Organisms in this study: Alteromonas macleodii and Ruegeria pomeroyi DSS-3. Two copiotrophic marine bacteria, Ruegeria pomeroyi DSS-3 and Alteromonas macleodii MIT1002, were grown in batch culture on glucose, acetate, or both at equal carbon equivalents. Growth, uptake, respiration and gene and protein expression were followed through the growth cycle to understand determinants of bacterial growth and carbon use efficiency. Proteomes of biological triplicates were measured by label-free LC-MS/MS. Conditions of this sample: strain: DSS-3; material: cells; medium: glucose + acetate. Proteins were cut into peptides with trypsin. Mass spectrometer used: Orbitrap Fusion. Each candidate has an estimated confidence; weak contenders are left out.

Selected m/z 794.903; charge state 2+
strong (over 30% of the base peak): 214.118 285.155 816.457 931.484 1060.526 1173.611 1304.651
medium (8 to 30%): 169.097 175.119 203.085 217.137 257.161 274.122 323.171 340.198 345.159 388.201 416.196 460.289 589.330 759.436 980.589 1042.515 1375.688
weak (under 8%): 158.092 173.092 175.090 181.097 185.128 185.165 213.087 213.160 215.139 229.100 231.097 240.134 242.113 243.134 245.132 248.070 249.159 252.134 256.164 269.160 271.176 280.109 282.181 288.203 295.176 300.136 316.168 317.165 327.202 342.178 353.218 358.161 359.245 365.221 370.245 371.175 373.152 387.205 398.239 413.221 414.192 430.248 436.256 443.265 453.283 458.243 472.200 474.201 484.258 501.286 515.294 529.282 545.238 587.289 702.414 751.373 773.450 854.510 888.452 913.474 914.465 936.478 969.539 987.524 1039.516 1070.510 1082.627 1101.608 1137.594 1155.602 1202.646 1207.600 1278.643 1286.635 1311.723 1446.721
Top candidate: AAAAMIEDGGLETALR [0.99]
Formula: C66H113N19O24S; Intensity explained: 76%; Protein: Xylose isomerase (xylA, Q5LV46); Location: 368-383; Taxon: Ruegeria pomeroyi
Fragment matches:
ion	m/z
y1-NH3	158.092
int. TA	173.092
int. AM-CO	175.090
y1	175.119
int. AL	185.128
int. AM	203.085
int. ET-H2O	213.087
b3	214.118
int. IE-CO	215.139
int. MI-CO	217.137
int. ET	231.097
int. IE	243.134
int. MI	245.132
a4	257.161
y2-NH3	271.176
int. AAM	274.122
b4	285.155
y2	288.203
int. AMI	316.168
int. AAAM	345.159
int. IED	358.161
int. AAMI	387.205
a5	388.201
b5	416.196
y4-NH3	443.265
y4	460.289
a6	501.286
b6	529.282
y5	589.330
y6	702.414
y7	759.436
y8	816.457
y9-H2O	913.474
y9-NH3	914.465
y9	931.484
y10-H2O	1042.515
y10	1060.526
y11-H2O	1155.602
y11	1173.611
y12-H2O	1286.635
y12	1304.651
y13	1375.688
y14	1446.721